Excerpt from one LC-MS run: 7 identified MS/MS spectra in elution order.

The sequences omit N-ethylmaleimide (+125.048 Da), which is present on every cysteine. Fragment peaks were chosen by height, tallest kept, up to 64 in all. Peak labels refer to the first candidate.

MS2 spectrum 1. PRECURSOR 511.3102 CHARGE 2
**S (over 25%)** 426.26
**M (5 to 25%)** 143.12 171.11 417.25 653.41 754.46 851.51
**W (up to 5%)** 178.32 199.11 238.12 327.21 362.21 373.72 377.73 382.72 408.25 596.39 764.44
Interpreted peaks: 143.12 [a2], 171.11 [b2], 199.11 [internal PT], 327.21 [y6^2+], 377.73 [y7^2+], 417.25 [y8-H2O^2+], 426.26 [y8^2+], 596.39 [y5], 653.41 [y6], 754.46 [y7], 851.51 [y8]
Best candidate: AVPTGPPVRK
Probability correct: 90%
Matched intensity: 93% | Bonds covered: 4 of 9

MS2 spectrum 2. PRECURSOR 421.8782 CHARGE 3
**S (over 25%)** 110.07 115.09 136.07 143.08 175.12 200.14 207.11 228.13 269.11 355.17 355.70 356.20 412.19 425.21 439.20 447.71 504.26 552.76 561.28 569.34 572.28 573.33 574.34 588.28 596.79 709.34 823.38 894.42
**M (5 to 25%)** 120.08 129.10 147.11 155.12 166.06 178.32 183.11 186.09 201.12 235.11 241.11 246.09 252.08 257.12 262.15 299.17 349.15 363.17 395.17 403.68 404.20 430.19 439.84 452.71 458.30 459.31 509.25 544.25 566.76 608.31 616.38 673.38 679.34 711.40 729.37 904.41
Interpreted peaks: 110.07 [imm H], 115.09 [a2], 120.08 [imm F], 136.07 [imm Y], 143.08 [b2], 175.12 [y1], 186.09 [internal AN], 200.14 [internal NI-CO], 228.13 [internal NI], 257.12 [b3], 262.15 [y2], 299.17 [internal ANI], 355.17 [y5^2+], 403.68 [y6-NH3^2+], 412.19 [y6^2+], 425.21 [y3], 439.20 [y7-NH3^2+], 447.71 [y7^2+], 504.26 [y8^2+], 552.76 [y9-NH3^2+], 561.28 [y9^2+], 572.28 [y4], 588.28 [y10-NH3^2+], 596.79 [y10^2+], 709.34 [y5], 823.38 [y6], 894.42 [y7]
Best candidate: AANIANHFYSR
Probability correct: 99%
Matched intensity: 57% | Bonds covered: 10 of 10

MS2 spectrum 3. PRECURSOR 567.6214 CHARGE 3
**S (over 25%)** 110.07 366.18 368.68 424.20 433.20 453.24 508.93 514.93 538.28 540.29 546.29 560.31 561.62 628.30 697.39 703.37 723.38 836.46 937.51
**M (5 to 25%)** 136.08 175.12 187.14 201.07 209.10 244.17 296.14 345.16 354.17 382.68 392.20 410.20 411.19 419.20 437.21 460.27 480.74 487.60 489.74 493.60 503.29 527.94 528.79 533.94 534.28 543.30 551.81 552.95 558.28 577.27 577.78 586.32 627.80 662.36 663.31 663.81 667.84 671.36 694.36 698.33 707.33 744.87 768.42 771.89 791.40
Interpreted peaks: 110.07 [imm H], 136.08 [imm Y], 175.12 [y1], 209.10 [internal HA], 296.14 [b3], 382.68 [b7^2+], 424.20 [b8-H2O^2+], 433.20 [b8^2+], 480.74 [b9-H2O^2+], 489.74 [b9^2+], 503.29 [y4], 514.93 [y13^3+], 528.79 [y9-H2O^2+], 533.94 [y14^3+], 546.29 [precursor-CH4SO^3+], 560.31 [y5], 561.62 [precursor-H2O^3+], 663.81 [b12^2+], 667.84 [y11^2+], 671.36 [y12-CH4SO^2+], 694.36 [y12-H2O^2+], 698.33 [b13-H2O^2+], 703.37 [y12^2+], 707.33 [b13^2+], 723.38 [y6], 771.89 [y13^2+], 791.40 [y14-H2O^2+], 836.46 [y7], 937.51 [y8]
Best candidate: TGHAM[+15.9949]LHTLYGQSLR
Probability correct: 99%
Matched intensity: 58% | Bonds covered: 12 of 14

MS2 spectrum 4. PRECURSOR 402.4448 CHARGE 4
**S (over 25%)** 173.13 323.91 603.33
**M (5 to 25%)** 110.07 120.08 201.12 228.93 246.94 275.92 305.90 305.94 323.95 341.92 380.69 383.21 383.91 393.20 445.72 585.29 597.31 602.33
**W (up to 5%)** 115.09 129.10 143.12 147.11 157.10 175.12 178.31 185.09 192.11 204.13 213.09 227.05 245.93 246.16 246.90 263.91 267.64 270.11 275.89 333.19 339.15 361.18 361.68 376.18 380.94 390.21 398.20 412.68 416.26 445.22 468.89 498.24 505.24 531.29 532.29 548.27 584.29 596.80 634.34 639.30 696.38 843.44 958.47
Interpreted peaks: 110.07 [imm H], 120.08 [imm F], 157.10 [a2], 175.12 [y1], 185.09 [b2], 192.11 [y3^2+], 246.16 [y2], 380.69 [y13^4+], 380.94 [y13^4+ 13C], 383.21 [y3], 398.20 [y10^3+], 498.24 [y4], 548.27 [y9^2+], 596.80 [y10^2+], 597.31 [y5], 696.38 [y6], 843.44 [y7], 958.47 [y8]
Best candidate: SPETPHDFVVDHAR
Probability correct: 99%
Matched intensity: 22% | Bonds covered: 12 of 13

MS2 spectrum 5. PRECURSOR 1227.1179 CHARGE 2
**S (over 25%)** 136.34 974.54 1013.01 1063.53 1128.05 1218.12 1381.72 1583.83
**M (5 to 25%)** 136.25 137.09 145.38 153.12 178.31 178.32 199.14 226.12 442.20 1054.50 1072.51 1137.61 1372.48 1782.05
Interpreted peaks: 199.14 [b2], 226.12 [internal PQ], 974.54 [y9], 1013.01 [y18^2+], 1054.50 [b10-H2O], 1063.53 [y19^2+], 1072.51 [b10], 1128.05 [y20^2+], 1137.61 [y10], 1218.12 [precursor-H2O^2+], 1381.72 [y12], 1583.83 [y14]
Best candidate: VVETPQSETTPFYPRSPYGVAK
Probability correct: 90%
Matched intensity: 77% | Bonds covered: 7 of 21

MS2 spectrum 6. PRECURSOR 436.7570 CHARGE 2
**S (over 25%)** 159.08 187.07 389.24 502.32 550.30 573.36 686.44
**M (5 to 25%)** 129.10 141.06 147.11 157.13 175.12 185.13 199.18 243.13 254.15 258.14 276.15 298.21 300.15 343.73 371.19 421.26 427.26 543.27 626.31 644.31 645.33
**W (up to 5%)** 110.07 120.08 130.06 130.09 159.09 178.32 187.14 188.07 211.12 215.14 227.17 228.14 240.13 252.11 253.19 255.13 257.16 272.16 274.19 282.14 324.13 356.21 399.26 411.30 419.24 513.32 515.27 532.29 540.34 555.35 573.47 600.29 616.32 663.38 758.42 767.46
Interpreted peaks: 129.10 [y1-H2O], 130.09 [y1-NH3], 147.11 [y1], 157.13 [internal AL-CO], 159.08 [a2], 185.13 [internal AL], 187.07 [b2], 199.18 [internal II-CO], 215.14 [internal IE-CO], 227.17 [internal II], 243.13 [internal IE], 258.14 [y2-H2O], 272.16 [a3], 276.15 [y2], 282.14 [b3-H2O], 298.21 [internal LAI], 300.15 [b3], 343.73 [y6^2+], 371.19 [b4], 389.24 [y3], 411.30 [internal LAII], 427.26 [internal AIIE], 502.32 [y4], 555.35 [y5-H2O], 573.36 [y5], 686.44 [y6]
Best candidate: DALAIIEK
Probability correct: 99%
Matched intensity: 73% | Bonds covered: 6 of 7

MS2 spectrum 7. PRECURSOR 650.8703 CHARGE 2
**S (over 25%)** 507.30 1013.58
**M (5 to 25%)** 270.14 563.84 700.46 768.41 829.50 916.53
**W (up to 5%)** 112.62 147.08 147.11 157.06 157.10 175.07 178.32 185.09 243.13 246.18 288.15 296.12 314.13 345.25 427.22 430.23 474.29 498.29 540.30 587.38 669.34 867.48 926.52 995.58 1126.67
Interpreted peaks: 147.08 [a2], 147.11 [y1], 157.06 [b2-H2O], 157.10 [internal PS-CO], 175.07 [b2], 185.09 [internal PS], 243.13 [internal EL], 246.18 [y2], 270.14 [b3-H2O], 288.15 [b3], 296.12 [internal PSE-H2O], 314.13 [internal PSE], 345.25 [y3], 427.22 [internal LPSE], 474.29 [y4], 498.29 [y9-H2O^2+], 507.30 [y9^2+], 540.30 [internal PSELL], 563.84 [y10^2+], 587.38 [y5], 669.34 [internal PSELLE], 700.46 [y6], 829.50 [y7], 916.53 [y8], 995.58 [y9-H2O], 1013.58 [y9], 1126.67 [y10]
Best candidate: SSLPSELLEVVK
Probability correct: 99%
Matched intensity: 95% | Bonds covered: 10 of 11

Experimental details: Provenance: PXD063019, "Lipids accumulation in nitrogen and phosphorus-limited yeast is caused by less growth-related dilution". Species listed for the study: Yarrowia lipolytica and Rhodotorula toruloides. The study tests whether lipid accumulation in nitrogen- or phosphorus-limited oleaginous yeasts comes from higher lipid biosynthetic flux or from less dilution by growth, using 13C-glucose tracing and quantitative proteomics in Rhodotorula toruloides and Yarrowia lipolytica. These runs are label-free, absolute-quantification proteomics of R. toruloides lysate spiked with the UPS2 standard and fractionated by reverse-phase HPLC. Sample details: strain: IFO0880; material: cells; method: label-free data-dependent acquisition, Orbitrap Fusion Lumos. Digestion enzyme: trypsin. The fragments were produced by HCD.